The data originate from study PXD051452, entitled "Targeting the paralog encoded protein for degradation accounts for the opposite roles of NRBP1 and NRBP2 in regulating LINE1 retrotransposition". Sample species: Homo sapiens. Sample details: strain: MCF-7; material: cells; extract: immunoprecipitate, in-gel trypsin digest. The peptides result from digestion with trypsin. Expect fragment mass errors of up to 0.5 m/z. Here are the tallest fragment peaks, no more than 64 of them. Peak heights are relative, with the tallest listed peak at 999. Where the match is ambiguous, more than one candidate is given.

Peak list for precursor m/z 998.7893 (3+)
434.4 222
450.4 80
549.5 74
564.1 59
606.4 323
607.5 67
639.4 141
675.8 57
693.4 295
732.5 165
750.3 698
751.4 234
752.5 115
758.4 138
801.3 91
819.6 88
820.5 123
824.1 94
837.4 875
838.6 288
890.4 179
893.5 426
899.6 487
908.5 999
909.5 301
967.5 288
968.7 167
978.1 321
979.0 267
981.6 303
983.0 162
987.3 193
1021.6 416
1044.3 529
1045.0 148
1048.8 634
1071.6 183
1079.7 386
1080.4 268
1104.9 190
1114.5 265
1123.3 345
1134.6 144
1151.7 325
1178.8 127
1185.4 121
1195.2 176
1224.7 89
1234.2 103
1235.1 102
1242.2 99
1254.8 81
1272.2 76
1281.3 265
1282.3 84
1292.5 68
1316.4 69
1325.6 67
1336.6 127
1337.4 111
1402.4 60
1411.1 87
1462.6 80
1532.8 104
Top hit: GHESEVFIC(cam)AW(diox)NPVSDLLASGSGDSTAR (prob. 0.85) / none of these (prob. 0.15)
Formula: C126H192N36O47S
Monoisotopic mass: 2993.3461 Da
Cleavages seen: 16 of 27
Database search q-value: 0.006
Observed mass: 2993.346 Da
Residues whose order the peaks leave open: G1-S4, E5-V6, C9-W11, P13-D16, S25-A27
Annotation: [(434.4, "y4"), (450.4, "b8++"), (549.5, "y5"), (606.4, "y6"), (607.5, "y6 iso1"), (639.4, "b6"), (693.4, "y7"), (750.3, "y8"), (751.4, "y8 iso1"), (824.1, "y17++"), (837.4, "y9"), (899.6, "b8"), (908.5, "y10"), (909.5, "y10 iso1"), (1021.6, "y11"), (1044.3, "b18++"), (1048.8, "y20++"), (1079.7, "b19++"), (1104.9, "y21++"), (1123.3, "b20++"), (1134.6, "y12"), (1151.7, "b21++"), (1178.8, "y22++"), (1195.2, "b22++"), (1272.2, "b24-H2O++"), (1281.3, "b24++"), (1292.5, "y24++"), (1336.6, "y25++ or y14"), (1411.1, "b27++"), (1462.6, "b12"), (1532.8, "y16")]